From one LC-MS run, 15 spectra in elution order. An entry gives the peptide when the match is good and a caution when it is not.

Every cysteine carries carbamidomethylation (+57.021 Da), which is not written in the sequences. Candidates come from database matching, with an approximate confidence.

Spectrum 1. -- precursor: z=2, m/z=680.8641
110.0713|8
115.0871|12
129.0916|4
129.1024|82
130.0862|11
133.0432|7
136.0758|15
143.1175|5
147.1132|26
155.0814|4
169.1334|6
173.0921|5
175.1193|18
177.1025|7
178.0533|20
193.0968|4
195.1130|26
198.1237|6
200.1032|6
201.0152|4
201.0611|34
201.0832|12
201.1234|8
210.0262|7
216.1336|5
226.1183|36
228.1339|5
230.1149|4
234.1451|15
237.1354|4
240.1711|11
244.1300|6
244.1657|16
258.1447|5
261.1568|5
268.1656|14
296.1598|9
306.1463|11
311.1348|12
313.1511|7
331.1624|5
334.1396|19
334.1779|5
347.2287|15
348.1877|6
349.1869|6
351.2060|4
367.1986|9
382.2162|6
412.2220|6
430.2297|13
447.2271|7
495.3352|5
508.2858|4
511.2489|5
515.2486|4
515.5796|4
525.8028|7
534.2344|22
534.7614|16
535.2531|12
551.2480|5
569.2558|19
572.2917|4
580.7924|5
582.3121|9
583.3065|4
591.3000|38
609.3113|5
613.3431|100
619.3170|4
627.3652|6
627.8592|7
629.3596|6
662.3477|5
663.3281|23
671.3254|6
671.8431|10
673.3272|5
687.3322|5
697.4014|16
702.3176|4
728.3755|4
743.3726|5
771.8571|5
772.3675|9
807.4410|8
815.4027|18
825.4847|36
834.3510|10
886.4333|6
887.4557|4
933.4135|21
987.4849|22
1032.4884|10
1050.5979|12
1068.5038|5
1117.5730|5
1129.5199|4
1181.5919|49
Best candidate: no confident match
Observed mass: 1359.714 Da

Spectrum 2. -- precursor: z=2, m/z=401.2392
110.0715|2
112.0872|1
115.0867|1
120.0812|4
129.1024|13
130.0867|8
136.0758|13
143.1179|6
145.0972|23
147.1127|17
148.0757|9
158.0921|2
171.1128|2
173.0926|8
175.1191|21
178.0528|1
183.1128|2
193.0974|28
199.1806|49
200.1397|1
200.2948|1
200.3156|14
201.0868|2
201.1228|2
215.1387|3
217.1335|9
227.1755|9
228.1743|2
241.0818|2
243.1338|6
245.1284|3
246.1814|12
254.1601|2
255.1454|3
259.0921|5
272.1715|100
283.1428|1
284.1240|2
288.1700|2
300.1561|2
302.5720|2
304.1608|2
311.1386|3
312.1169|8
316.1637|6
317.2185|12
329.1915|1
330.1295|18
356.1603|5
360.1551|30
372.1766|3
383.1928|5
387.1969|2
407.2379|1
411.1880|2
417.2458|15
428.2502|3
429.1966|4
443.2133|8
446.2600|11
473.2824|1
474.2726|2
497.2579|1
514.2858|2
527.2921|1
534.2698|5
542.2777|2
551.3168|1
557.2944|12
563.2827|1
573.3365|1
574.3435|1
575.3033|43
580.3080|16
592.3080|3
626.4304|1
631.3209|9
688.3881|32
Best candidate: LLEEAVK (prob. 95%)
Observed mass: 800.464 Da; Residues the ladder does not order: none
Fragment assignments:
- y1, 147.11
- y2, 246.18
- y3, 317.22
- y4, 446.26
- y5, 575.30
- y6, 688.39
- b2, 227.18
- y1-H2O, 129.10
- y1-NH3, 130.09
- y4-H2O, 428.25
- y5-H2O, 557.29
- a2, 199.18
- EAV internal, 300.16
- EEA-H2O internal, 312.12
- EEA internal, 330.13
- LEE internal, 372.18
- EEAV internal, 429.20
- LEEA internal, 443.21

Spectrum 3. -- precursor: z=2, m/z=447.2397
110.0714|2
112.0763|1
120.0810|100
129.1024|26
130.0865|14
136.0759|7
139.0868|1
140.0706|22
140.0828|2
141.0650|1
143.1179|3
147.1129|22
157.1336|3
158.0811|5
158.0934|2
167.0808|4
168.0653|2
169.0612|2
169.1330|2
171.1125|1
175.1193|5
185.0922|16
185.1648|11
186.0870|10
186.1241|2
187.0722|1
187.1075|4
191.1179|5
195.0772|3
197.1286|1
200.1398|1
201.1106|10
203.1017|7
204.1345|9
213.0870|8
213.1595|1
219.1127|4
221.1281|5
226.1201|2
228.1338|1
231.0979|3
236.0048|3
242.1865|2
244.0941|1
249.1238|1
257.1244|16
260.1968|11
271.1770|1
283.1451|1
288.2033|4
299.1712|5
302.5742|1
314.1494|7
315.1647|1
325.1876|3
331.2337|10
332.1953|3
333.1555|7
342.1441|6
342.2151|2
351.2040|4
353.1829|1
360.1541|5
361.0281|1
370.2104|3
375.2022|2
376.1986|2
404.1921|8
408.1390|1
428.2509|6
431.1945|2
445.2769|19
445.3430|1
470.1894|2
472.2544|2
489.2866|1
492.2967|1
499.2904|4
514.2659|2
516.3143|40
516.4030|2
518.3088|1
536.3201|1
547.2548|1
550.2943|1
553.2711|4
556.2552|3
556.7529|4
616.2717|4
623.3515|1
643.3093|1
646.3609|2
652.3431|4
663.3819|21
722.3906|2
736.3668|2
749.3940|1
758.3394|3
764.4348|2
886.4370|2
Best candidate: none found
Observed mass: 892.465 Da

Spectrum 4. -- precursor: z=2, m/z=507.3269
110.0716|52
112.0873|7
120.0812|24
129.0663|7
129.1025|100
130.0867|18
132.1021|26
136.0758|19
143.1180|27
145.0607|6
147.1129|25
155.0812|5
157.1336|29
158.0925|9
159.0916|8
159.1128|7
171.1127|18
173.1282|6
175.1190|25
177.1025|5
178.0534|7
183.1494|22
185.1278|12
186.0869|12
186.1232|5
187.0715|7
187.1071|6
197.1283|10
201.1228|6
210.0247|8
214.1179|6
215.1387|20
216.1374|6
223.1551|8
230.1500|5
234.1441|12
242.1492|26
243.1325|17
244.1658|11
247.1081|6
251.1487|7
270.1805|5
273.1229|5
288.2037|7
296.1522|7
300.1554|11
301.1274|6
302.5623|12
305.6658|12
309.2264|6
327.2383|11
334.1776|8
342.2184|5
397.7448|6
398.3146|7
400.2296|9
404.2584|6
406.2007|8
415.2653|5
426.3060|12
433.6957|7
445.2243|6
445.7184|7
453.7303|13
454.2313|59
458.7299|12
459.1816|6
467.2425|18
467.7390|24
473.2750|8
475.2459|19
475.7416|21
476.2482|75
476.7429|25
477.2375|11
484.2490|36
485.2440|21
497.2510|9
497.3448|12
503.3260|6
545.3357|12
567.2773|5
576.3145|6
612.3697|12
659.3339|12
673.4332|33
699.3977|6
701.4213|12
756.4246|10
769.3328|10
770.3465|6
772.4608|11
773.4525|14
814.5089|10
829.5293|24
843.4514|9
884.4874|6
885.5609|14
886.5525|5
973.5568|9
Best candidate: ALGVGLVTRK (prob. 75%) or other (prob. 25%)
Observed mass: 1012.639 Da
Fragment assignments:
- y1, 147.11
- y3, 404.26
- y4, 503.33
- y6, 673.43
- y8, 829.53
- y8++, 415.27
- b2, 185.13
- b3, 242.15
- y1-H2O, 129.10
- y1-NH3, 130.09
- a2, 157.13
- imm(R-NH3), 112.09

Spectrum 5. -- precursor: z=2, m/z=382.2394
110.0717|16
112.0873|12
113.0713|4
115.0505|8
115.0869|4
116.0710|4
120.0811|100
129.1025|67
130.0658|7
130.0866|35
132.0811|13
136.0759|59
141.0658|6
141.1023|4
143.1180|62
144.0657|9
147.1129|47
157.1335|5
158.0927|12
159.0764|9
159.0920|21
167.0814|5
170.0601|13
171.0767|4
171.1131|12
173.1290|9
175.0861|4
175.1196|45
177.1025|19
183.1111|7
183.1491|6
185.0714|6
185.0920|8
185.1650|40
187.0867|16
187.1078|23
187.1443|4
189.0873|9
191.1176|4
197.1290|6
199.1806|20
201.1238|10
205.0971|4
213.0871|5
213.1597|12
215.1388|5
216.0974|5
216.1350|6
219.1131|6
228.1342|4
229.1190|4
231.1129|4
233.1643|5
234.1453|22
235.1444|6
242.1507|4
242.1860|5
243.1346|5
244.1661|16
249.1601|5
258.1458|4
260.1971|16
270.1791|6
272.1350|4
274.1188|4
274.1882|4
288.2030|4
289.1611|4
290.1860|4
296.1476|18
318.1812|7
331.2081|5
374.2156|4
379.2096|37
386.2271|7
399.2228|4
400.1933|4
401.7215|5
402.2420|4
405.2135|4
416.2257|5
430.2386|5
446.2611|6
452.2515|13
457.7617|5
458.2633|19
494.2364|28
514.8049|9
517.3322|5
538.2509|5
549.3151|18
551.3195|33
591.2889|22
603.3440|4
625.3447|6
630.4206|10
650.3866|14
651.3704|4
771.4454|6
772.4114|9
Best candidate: IVVAFSK (prob. 70%) or other (prob. 30%)
Observed mass: 762.464 Da
Fragment assignments:
- y1, 147.11
- y2, 234.15
- y4, 452.25
- y5, 551.32
- y6, 650.39
- b2, 213.16
- y1-H2O, 129.10
- y1-NH3, 130.09
- y2-H2O, 216.14
- a2, 185.17
- VVA internal, 270.18
- VAF internal, 318.18
- VAFS internal, 405.21
- imm(F), 120.08

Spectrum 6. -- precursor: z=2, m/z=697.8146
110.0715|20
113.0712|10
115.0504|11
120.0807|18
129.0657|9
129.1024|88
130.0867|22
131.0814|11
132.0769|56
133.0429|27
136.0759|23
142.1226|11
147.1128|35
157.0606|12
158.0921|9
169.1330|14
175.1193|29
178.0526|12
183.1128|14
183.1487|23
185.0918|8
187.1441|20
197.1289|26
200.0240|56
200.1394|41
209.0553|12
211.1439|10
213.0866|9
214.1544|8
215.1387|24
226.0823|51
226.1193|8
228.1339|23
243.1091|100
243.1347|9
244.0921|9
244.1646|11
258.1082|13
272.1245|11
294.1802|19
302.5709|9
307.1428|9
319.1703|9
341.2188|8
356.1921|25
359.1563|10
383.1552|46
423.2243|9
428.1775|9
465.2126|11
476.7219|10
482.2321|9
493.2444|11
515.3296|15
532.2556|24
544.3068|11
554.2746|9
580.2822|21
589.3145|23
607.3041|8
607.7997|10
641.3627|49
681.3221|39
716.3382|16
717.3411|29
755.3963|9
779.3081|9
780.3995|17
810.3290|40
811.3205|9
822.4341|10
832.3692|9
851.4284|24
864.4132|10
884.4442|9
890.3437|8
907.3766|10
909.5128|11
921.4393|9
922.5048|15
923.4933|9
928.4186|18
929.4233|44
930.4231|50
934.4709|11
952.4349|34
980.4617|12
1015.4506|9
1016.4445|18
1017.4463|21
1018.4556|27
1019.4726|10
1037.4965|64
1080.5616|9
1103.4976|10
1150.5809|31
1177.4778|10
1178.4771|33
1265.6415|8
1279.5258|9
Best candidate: NILM[+15.9949]QSCPQCK (prob. 90%)
Observed mass: 1393.615 Da; Residues the ladder does not order: N1-I2, Q5-C7, P8-Q9
Fragment assignments:
- y1, 147.11
- y2, 307.14
- y4, 532.26
- y7, 907.38
- b2, 228.13
- b3, 341.22
- y1-H2O, 129.10
- y1-NH3, 130.09
- y7-NH3, 890.34
- y9-CH4SO, 1103.50
- a2, 200.14
- imm(C(cam)), 133.04

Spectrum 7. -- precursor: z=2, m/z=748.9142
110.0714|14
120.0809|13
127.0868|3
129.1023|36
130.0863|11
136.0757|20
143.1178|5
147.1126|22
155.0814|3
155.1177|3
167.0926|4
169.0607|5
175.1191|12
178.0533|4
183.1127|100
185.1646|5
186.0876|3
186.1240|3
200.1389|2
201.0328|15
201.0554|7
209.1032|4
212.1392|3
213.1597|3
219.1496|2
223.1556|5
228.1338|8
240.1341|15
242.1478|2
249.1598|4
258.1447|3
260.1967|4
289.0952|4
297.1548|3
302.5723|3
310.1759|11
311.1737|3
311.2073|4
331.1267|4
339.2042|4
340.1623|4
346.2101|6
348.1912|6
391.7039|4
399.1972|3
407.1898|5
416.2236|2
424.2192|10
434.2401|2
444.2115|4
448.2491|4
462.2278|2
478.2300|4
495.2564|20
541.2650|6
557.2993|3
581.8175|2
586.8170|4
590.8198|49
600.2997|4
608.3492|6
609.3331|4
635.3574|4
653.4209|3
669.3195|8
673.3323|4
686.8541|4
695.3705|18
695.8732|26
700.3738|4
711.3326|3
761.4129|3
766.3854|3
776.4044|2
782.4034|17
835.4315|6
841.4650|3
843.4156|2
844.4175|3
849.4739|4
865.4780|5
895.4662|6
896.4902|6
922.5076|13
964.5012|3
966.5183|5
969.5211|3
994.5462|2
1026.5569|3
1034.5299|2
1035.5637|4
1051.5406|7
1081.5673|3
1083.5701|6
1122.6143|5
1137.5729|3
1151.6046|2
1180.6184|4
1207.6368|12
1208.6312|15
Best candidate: GGLFSLGPDHQLKK (prob. 55%) or other (prob. 45%)
Observed mass: 1495.814 Da
Fragment assignments:
- y1, 147.11
- y5, 653.42
- y7, 865.48
- y8, 922.51
- y10, 1122.61
- y11++, 635.36
- b3, 228.13
- b5, 462.23
- b9, 844.42
- y1-H2O, 129.10
- y1-NH3, 130.09
- b6-H2O, 557.30
- a3, 200.14
- a5, 434.24
- imm(H), 110.07
- imm(F), 120.08

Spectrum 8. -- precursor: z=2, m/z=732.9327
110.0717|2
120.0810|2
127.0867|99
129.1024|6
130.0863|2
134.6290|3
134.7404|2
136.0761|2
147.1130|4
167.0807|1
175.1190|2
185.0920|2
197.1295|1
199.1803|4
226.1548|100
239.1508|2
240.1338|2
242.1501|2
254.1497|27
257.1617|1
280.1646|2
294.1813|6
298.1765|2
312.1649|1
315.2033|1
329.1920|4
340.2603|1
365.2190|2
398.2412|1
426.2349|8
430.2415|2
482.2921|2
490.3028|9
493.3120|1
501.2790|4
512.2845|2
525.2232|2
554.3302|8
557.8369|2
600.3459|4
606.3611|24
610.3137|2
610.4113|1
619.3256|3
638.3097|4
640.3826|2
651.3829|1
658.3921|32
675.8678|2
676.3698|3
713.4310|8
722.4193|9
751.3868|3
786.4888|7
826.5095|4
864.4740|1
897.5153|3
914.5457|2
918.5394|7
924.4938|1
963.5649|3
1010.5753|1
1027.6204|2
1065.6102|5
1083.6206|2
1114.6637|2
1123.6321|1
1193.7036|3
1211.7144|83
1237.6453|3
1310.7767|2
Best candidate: VPQTKPTRLEPAK (prob. 50%) or other (prob. 50%)
Observed mass: 1463.851 Da
Fragment assignments:
- y1, 147.11
- y3, 315.20
- y6, 713.43
- b2, 197.13
- b4, 426.23
- b5, 554.33
- b6, 651.38
- y1-H2O, 129.10
- y1-NH3, 130.09
- y3-NH3, 298.18
- a4, 398.24

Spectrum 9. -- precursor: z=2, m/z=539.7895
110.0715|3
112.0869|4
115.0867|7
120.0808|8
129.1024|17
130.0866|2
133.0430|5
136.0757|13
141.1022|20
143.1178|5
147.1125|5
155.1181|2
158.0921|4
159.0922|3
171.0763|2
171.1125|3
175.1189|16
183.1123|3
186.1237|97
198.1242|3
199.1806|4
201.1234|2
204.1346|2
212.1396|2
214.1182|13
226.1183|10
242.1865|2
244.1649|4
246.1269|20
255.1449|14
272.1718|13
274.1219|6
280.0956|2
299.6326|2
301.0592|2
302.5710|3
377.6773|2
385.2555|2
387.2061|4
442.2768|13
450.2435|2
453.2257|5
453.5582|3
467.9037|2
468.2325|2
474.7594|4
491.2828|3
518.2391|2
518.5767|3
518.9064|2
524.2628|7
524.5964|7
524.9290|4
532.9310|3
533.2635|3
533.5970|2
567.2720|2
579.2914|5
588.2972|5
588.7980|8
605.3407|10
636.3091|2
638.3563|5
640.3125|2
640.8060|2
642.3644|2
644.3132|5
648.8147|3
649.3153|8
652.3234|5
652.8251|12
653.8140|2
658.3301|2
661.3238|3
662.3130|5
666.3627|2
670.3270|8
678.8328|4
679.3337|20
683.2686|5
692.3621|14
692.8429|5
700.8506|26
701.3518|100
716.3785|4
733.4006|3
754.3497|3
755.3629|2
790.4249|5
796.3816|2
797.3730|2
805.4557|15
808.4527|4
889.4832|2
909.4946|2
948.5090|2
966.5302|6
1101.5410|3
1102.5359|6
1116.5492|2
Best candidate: CLLIEQFR (prob. 55%) or other (prob. 45%)
Observed mass: 1077.564 Da
Fragment assignments:
- y1, 175.12
- y3, 450.24
- y4, 579.29
- y6, 805.46
- b2, 274.12
- b3, 387.21
- y1-NH3, 158.09
- a1, 133.04
- a2, 246.13
- imm(R-NH3), 112.09
- imm(F), 120.08

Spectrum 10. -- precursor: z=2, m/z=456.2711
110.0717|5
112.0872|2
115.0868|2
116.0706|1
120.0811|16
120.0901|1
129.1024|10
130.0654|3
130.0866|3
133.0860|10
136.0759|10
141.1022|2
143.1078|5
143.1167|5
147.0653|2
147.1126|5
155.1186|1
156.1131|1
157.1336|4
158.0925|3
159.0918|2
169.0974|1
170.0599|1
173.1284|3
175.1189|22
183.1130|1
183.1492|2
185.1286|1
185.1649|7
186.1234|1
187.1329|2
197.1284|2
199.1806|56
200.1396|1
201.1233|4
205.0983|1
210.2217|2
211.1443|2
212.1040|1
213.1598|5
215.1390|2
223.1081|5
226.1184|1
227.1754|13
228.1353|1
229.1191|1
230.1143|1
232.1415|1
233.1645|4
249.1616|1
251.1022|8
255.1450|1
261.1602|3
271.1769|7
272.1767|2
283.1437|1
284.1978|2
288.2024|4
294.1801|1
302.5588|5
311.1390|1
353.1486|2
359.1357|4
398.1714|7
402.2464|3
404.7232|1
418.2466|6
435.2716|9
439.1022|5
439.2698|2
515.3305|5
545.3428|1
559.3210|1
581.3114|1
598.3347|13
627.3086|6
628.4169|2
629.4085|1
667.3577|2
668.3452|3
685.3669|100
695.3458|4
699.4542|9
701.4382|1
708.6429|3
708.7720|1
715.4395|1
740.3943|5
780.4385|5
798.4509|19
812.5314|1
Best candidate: LLSYFIR (prob. 98%)
Observed mass: 910.528 Da; Residues the ladder does not order: none
Fragment assignments:
- y1, 175.12
- y2, 288.20
- y3, 435.27
- y4, 598.33
- y5, 685.37
- y6, 798.45
- b2, 227.18
- y1-NH3, 158.09
- y2-NH3, 271.18
- y3-NH3, 418.25
- y4-NH3, 581.31
- y5-H2O, 667.36
- y5-NH3, 668.35
- y6-H2O, 780.44
- a2, 199.18
- LS-CO internal, 173.13
- LS-H2O internal, 183.11
- LS internal, 201.12
- SY-CO internal, 223.11
- FI-CO internal, 233.16
- SY internal, 251.10
- FI internal, 261.16
- YF-CO internal, 283.14
- YF internal, 311.14
- SYF internal, 398.17
- imm(R-NH3), 112.09
- imm(F), 120.08
- imm(Y), 136.08

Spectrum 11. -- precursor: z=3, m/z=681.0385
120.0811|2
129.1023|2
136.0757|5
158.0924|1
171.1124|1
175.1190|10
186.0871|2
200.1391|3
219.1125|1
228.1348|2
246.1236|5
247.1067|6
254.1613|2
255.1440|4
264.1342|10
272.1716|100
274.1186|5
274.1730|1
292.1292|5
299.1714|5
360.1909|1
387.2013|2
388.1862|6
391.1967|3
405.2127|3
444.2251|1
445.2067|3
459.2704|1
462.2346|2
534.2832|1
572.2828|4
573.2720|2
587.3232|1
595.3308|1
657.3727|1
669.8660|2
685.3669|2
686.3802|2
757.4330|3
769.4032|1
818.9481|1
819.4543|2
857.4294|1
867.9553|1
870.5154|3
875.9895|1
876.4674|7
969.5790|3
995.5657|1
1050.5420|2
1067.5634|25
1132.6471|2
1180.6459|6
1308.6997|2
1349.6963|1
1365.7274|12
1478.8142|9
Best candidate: QYLGQIPLNNRFPIDPR (prob. 98%)
Observed mass: 2040.094 Da; Residues the ladder does not order: Q1-Y2, Q5-I6, P7-F12, P13-I14
Fragment assignments:
- y1, 175.12
- y2, 272.17
- y3, 387.20
- y5++, 299.17
- y11++, 669.87
- y14++, 818.95
- b2, 292.13
- b3, 405.21
- b4, 462.23
- y1-NH3, 158.09
- y2-H2O, 254.16
- y2-NH3, 255.14
- b2-H2O, 274.12
- b3-NH3, 388.19
- b4-H2O, 444.23
- b4-NH3, 445.21
- b5-H2O, 572.28
- b5-NH3, 573.27
- b6-H2O, 685.37
- b15-H2O++, 876.47
- a2, 264.13
- LG internal, 171.11
- GQ internal, 186.09
- LN-CO internal, 200.14
- LN internal, 228.13
- PLNNR internal, 595.33
- imm(F), 120.08
- imm(Y), 136.08
- y14++ iso1, 819.45

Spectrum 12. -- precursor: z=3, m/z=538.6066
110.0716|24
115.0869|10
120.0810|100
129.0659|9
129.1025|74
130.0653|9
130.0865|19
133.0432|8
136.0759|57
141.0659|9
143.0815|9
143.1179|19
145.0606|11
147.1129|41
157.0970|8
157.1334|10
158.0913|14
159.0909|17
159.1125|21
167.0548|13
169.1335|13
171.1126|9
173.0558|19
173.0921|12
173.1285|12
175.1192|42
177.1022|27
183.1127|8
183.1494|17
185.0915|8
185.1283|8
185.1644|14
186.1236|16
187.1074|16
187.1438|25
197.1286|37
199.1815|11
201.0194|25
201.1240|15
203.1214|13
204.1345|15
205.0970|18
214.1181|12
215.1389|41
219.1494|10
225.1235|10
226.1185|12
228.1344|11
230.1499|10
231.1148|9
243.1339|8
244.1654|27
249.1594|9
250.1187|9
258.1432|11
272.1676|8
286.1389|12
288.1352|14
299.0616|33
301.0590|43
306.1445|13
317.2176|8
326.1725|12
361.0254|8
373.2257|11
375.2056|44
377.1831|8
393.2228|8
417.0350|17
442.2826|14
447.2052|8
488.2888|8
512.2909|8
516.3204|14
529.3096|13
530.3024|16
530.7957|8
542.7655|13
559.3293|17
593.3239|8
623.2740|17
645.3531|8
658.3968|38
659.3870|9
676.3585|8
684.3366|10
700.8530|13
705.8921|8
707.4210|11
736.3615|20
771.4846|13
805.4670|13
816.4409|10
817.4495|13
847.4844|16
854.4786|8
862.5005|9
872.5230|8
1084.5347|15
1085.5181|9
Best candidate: no peptide assigned
Observed mass: 1612.798 Da
Seems to contain ions of: GFTIVALPMK, 2+, precursor 538.81. Ions: y1 147.11, b2 205.10, b3 306.14, y3 375.21, y4 488.29, y5 559.33, y6 658.40, y7 771.48, y8 872.52

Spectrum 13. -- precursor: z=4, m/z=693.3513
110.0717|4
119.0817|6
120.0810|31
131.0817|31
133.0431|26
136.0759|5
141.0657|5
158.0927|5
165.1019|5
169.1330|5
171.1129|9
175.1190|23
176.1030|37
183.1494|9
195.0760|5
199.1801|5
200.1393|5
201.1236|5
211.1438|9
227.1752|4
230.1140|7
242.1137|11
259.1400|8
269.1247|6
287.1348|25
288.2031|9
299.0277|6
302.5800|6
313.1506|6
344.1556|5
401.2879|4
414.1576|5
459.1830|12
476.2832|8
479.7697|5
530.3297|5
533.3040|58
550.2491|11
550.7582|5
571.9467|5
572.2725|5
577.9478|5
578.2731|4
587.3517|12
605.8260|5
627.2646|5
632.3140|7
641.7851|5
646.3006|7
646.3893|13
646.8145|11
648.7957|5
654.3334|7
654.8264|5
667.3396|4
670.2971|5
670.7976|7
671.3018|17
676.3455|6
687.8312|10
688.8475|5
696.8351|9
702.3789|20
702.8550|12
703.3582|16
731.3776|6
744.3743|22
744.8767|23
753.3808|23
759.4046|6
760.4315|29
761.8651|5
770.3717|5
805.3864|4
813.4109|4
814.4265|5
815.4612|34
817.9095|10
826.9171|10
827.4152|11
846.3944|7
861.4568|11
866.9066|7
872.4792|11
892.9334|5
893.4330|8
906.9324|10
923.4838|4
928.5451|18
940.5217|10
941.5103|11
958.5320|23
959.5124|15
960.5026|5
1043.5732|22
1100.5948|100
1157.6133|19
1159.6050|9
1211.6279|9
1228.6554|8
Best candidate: IPFSHSDRFGFLTFCPTNLGTTVR (prob. 90%)
Observed mass: 2769.376 Da; Residues the ladder does not order: I1-P2, F3-L12, P16-T17, T21-V23
Fragment assignments:
- y1, 175.12
- y4, 476.28
- y5, 533.30
- y6, 646.39
- y7, 760.43
- y9, 958.53
- y9++, 479.77
- b2, 211.14
- b12++, 702.86
- b13++, 753.38
- b14++, 826.92
- b15++, 906.93
- y1-NH3, 158.09
- y9-H2O, 940.52
- y9-NH3, 941.51
- y13-H2O++, 731.38
- b13-H2O++, 744.37
- b14-H2O++, 817.91
- a2, 183.15
- precursor-H2O++++, 688.85
- PTN internal, 313.15
- imm(H), 110.07
- imm(F), 120.08
- imm(C(cam)), 133.04
- b12++ iso1, 703.36
- b13-H2O++ iso1, 744.88
- b14++ iso1, 827.42

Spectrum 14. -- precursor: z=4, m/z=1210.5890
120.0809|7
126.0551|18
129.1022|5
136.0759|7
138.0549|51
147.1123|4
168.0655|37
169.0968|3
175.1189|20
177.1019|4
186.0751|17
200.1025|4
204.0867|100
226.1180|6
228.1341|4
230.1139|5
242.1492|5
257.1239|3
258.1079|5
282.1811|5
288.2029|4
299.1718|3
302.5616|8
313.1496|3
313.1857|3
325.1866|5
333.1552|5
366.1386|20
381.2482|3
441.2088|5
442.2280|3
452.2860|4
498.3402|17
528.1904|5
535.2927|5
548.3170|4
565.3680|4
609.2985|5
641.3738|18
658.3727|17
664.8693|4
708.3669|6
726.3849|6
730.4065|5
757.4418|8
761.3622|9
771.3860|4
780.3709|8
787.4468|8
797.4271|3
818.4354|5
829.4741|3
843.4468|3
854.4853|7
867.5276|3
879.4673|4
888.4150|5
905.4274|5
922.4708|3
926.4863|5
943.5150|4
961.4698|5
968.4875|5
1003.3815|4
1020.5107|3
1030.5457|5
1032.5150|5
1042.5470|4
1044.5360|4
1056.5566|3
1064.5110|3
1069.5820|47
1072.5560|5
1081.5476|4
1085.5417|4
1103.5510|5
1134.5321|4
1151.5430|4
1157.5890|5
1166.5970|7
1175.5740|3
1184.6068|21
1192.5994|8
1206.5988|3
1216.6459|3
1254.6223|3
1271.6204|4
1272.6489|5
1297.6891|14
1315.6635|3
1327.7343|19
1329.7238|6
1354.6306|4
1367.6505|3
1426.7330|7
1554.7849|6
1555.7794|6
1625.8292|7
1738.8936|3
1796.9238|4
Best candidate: none found
Observed mass: 4838.327 Da

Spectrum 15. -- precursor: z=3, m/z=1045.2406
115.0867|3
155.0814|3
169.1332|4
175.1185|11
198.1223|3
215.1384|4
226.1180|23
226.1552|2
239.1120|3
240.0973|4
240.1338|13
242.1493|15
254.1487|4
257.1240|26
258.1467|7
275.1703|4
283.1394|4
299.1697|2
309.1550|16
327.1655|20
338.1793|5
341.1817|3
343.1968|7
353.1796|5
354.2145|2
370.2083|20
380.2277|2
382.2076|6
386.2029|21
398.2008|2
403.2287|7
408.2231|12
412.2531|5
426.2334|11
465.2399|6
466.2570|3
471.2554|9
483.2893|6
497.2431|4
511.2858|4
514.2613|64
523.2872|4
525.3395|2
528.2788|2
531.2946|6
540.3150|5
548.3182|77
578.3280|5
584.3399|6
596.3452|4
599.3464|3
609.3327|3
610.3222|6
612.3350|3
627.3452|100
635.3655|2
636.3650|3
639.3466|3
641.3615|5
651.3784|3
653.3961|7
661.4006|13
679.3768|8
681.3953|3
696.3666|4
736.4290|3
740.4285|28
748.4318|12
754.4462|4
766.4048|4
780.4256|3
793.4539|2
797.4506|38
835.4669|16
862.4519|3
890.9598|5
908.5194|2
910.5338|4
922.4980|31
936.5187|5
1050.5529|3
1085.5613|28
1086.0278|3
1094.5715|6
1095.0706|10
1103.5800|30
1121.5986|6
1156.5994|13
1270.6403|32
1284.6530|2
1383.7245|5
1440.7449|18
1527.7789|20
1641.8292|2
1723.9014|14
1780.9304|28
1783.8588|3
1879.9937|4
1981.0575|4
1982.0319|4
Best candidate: not identified
Observed mass: 3132.700 Da

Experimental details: The analysed material came from Tenebrio molitor. Gonad proteins digested to peptides; EASY-nLC 1200 with C18 trap and 15 cm analytical column, 120-min gradient, Q Exactive HF, data-dependent acquisition. Recorded for this sample: material: ovary; time: 1 days post-eclosion. Protein digestion was performed with trypsin. Data were collected with HCD fragmentation on Q Exactive HF.